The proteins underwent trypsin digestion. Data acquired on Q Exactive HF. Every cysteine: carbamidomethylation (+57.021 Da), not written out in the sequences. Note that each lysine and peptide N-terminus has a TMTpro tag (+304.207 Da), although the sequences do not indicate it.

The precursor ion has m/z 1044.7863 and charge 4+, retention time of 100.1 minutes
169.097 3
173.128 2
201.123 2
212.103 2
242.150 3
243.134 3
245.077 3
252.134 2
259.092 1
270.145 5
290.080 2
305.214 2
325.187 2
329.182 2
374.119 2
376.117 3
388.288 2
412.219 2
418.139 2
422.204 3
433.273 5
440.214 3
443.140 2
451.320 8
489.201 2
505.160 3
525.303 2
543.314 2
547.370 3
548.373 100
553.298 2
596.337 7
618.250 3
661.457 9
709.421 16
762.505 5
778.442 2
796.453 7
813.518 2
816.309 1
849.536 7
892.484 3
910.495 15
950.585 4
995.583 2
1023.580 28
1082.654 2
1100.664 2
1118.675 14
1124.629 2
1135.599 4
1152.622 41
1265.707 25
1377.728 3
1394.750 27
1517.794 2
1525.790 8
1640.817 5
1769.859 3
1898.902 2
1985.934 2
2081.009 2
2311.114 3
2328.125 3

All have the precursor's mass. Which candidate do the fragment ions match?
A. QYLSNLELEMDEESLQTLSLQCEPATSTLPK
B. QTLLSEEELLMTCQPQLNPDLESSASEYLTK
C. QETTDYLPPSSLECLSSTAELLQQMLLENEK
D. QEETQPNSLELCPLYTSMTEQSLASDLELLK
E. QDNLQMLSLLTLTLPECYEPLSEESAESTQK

QYLSNLELEMDEESLQTLSLQCEPATSTLPK (A). b and y ions matched to peaks: 22 for A, 2 for B, 3 for C, 2 for D and 2 for E.

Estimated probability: 0.99
Peak identities: 169.097 is internal-PA, 173.128 is internal-LS-CO, 201.123 is internal-LS, 242.150 is internal-LQ, 243.134 is internal-LE, 245.077 is internal-DE, 252.134 is internal-PAT-H2O, 259.092 is internal-EE, 270.145 is internal-PAT, 290.080 is internal-CE, 305.214 is tag ion, 329.182 is internal-SLQ, 374.119 is internal-DEE, 376.117 is internal-EMD, 418.139 is internal-QCE, 433.273 is b1, 451.320 is y1, 489.201 is internal-LEMD, 505.160 is internal-EMDE, 548.373 is y2, 596.337 is b2, 661.457 is y3, 709.421 is b3, 762.505 is y4, 778.442 is b4-H2O, 796.453 is b4, 849.536 is y5, 892.484 is b5-H2O, 910.495 is b5, 950.585 is y6, 995.583 is a6, 1023.580 is b6, 1100.664 is y8-H2O, 1118.675 is y8, 1124.629 is a7, 1135.599 is b7-NH3, 1152.622 is b7, 1265.707 is b8, 1377.728 is b9-NH3, 1394.750 is b9, 1517.794 is y11-H2O, 1525.790 is b10, 1640.817 is b11, 1769.859 is b12, 1898.902 is b13, 1985.934 is b14, 2081.009 is b15-H2O, 2311.114 is b17-NH3, 2328.125 is b17